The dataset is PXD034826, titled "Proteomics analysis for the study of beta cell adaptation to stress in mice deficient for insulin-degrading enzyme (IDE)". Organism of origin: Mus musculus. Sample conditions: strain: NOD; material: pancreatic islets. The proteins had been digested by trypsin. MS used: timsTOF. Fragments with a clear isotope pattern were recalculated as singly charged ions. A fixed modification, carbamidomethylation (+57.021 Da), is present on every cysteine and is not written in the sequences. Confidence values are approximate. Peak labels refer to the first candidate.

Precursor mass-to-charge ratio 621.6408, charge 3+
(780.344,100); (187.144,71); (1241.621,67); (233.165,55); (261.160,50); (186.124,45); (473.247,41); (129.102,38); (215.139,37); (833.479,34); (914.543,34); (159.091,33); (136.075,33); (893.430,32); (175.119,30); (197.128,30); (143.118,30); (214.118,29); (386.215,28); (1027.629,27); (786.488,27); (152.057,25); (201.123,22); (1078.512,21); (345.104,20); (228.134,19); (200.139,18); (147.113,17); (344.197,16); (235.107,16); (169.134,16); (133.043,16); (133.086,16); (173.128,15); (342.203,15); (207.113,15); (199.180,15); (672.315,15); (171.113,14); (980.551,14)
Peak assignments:
- 175.12: y1 +R
- 386.22: y3 +PN
- 473.25: y4 +S
- 780.34: y6 +CF
- 893.43: y7 +L
- 1078.51: y9 +NA
- 215.14: b2 +TL
- 672.32: b7
- 197.13: b2-H2O
- 187.14: a2
- 342.20: int(DII)
- 345.10: int(DGGD)
- 133.04: imm. C(cam)
Ranking:
- TLDGGDIINALCFSPNR - 0.99
Chemical formula: C79H127N23O27S
Precursor mass error: +0.7 ppm
Explained intensity: 38%
Bonds covered: 8 of 16
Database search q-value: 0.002
From protein: Small ribosomal subunit protein RACK1 (Rack1, P68040)
Residues: 229-245
Species: Mus musculus
Order not fixed by the main ion series: T1-L2, D3-I7, N9-A10, C12-F13, P15-N16